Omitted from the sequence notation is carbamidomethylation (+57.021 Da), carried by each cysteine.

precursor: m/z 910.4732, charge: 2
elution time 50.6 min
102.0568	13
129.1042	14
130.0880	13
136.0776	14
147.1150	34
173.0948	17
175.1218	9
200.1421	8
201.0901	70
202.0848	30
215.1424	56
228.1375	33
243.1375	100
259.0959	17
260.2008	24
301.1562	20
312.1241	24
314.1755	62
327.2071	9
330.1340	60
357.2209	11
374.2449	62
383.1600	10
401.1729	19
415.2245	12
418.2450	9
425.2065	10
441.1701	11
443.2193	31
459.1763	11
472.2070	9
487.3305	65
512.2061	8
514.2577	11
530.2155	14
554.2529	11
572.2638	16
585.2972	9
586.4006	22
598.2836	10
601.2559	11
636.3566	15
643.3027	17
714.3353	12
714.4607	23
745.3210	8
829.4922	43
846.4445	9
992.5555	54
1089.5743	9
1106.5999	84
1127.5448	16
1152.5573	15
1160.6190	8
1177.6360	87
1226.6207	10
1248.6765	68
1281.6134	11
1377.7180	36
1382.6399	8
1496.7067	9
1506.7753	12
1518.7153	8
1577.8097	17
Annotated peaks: 147.1150 y1, 260.2008 y2, 374.2449 y3, 487.3305 y4, 586.4006 y5, 714.4607 y6, 829.4922 y7, 992.5555 y8, 1106.5999 y9, 1177.6360 y10, 1248.6765 y11, 1377.7180 y12, 1506.7753 y13, 1577.8097 y14, 243.1375 b2, 314.1755 b3, 443.2193 b4, 572.2638 b5, 643.3027 b6, 714.3353 b7, 129.1042 y1-H2O, 130.0880 y1-NH3, 357.2209 y3-NH3, 1089.5743 y9-NH3, 1160.6190 y10-NH3, 425.2065 b4-H2O, 554.2529 b5-H2O, 215.1424 a2, 415.2245 a4, 173.0948 EA-CO internal, 200.1421 QV-CO internal, 201.0901 EA internal, 228.1375 QV internal, 259.0959 EE internal, 312.1241 EAE-H2O internal, 327.2071 VLN internal, 330.1340 EAE internal, 401.1729 AEEA internal, 459.1763 EAEE internal, 102.0568 imm(E), 136.0776 imm(Y)
Peptide: LEAEEAANYDQVLNIK (99%)
Elemental formula: C79H126N20O29
Theoretical neutral mass: 1818.9000 Da
Precursor error: +17.5 ppm
Share of listed intensity explained: 83%
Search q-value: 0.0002

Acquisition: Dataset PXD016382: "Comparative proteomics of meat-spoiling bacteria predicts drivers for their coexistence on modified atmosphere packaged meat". Sample details: material: bacterial cells; medium: meat simulation medium; time: exponential growth phase. Digestion enzyme: trypsin. Measured on Q Exactive HF-X (HCD).